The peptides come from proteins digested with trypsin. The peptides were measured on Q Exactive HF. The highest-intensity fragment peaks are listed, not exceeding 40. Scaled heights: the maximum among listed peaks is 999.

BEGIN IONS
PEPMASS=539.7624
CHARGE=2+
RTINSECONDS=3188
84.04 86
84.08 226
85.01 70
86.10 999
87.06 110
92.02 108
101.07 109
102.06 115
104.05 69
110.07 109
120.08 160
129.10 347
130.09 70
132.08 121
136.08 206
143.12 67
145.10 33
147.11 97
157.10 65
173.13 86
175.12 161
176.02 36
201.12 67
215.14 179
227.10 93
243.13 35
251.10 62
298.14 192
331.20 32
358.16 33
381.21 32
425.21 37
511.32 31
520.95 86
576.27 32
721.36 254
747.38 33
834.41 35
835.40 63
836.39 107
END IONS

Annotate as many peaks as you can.
175.12 is y1 +R, 425.21 is y3 +YS, 721.36 is y6 +PAQ, 836.39 is y7 +D, 243.13 is b2 +LE, 358.16 is b3 +D, 215.14 is a2, 251.10 is internal-YS, 84.04 is E-H2O immonium, 86.10 is L/I immonium, 101.07 is Q immonium, 102.06 is E immonium, 136.08 is Y immonium

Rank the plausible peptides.
LEDPAQYSR - 98%

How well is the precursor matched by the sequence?
The m/z calculates to 539.7618, so the error is +1.1 ppm.

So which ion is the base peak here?
Ion L/I immonium is the peak at m/z 86.10: the immonium ion of leucine or isoleucine.

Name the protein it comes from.
Acyl-[acyl-carrier-protein] hydrolase (GLYMA_08G349200, A0A0R0J2I4), residues 256 to 264; it is shared, with other genes numbering 1.